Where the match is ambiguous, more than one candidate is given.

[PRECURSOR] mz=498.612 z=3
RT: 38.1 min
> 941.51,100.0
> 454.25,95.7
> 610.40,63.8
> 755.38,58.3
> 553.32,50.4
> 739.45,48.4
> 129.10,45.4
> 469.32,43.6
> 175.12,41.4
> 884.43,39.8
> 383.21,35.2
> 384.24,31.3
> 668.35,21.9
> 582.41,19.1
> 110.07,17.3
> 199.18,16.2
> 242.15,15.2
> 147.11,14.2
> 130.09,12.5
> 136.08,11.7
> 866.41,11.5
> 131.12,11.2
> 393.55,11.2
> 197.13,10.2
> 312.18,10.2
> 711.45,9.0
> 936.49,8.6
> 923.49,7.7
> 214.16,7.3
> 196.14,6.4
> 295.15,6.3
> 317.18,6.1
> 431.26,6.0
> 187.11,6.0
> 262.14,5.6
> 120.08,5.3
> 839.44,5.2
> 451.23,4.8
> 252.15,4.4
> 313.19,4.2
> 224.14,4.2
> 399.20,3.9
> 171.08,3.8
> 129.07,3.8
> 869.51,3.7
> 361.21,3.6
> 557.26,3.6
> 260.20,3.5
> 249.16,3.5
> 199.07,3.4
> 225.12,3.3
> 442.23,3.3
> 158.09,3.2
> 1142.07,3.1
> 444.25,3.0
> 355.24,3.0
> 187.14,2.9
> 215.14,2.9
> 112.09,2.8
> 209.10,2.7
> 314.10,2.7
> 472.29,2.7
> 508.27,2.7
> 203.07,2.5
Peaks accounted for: y1+ +R (175.12), y2+ +H (312.18), y3+ +A (383.21), y4+ +A (454.25), y5+ +V (553.32), y6+ +D (668.35), y7+ +S (755.38), y8+ +E (884.43), b3+ +RLN (384.24), b5+ +LL (610.40), b6+ +E (739.45), b8+ +SD (941.51), y1-NH3+ (158.09), y2-NH3+ (295.15), y8-H2O+ (866.41), b8-H2O+ (923.49), a5+ (582.41), a6+ (711.45), SD internal (203.07), AH internal (209.10), VAA internal (242.15), immonium H (110.07), immonium R-NH3 (112.09)
Sequences that fit:
#1 RLNLLESDVAAHR, 99%
Modified residues: none | Theoretical neutral mass: 1492.8110 Da | Intensity explained: 69% | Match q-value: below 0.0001 | From protein: Spectrin alpha chain (A0A5K4F8H0) | Protein positions: 721-733 | Taxon: Schistosoma mansoni

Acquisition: The biological source of the sample is Schistosoma mansoni. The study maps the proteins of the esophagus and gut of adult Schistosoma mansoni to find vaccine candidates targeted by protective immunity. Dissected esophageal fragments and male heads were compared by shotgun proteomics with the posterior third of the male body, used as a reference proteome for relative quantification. The sample: material: esophageal fragment; time: adult, 45 days after mouse infection. The proteins had been digested by trypsin.